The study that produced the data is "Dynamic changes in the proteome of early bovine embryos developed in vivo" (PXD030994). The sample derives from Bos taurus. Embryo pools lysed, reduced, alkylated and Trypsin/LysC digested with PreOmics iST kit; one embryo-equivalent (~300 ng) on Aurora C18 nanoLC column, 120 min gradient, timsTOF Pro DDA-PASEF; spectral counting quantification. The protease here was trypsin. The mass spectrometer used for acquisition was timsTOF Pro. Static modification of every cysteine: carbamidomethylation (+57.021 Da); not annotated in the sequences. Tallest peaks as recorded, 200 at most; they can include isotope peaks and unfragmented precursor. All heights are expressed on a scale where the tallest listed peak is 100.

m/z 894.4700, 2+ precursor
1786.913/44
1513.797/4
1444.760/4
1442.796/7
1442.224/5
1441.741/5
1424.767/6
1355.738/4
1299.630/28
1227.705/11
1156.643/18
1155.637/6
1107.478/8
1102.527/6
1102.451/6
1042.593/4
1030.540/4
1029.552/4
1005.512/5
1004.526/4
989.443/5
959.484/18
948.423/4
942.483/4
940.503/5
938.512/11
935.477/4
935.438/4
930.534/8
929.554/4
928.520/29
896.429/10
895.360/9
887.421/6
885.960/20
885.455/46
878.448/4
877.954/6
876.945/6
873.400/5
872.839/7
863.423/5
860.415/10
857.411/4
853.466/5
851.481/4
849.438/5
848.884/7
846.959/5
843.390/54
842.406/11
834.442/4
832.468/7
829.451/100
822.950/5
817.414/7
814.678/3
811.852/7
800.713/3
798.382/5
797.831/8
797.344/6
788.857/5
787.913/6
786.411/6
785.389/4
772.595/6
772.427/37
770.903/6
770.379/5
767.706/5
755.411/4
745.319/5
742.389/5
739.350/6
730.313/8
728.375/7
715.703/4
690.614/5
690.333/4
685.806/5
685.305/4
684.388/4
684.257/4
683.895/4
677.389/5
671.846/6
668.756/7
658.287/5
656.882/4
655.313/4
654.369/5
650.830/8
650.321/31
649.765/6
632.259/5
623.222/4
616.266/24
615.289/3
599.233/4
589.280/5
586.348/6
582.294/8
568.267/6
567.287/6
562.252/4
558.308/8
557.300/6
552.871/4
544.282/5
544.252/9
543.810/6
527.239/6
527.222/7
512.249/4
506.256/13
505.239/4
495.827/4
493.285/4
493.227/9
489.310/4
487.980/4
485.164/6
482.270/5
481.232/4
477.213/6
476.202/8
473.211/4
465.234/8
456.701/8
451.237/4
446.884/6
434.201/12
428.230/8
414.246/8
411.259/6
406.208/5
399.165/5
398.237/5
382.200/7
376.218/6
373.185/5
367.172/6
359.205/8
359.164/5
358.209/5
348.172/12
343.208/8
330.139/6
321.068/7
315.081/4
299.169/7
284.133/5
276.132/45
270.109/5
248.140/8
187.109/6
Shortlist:
1. QFASQANIVGPWIQTK	very high, 99%
Mods: none
Formula: C82H126N22O23
Monoisotopic mass: 1786.9366 Da
Mass error: -6.2 ppm
Share of listed intensity explained: 39%
Backbone bonds with an ion: 10 of 15
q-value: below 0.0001
Organism: Bos taurus
Residues the ladder does not order: Q1-F2, N7-I8, P11-W12, Q14-K16
Fragment assignments:
mz,ion
376.218,y(3)
772.427,y(6)
829.451,y(7)
928.520,y(8)
1155.637,y(10)
1441.741,y(13)
276.132,b(2)
434.201,b(4)
562.252,b(5)
860.415,b(8)
959.484,b(9)
1299.630,b(12)
358.209,y(3)-H2O
755.411,y(6)-NH3
1424.767,y(13)-NH3
330.139,b(3)-NH3
544.252,b(5)-H2O
615.289,b(6)-H2O
616.266,b(6)-NH3
730.313,b(7)-NH3
842.406,b(8)-H2O
843.390,b(8)-NH3
248.140,a(2)
885.455,parent-H2O^2+
299.169,internal ANI
398.237,internal ANIV
885.960,parent-H2O^2+ iso1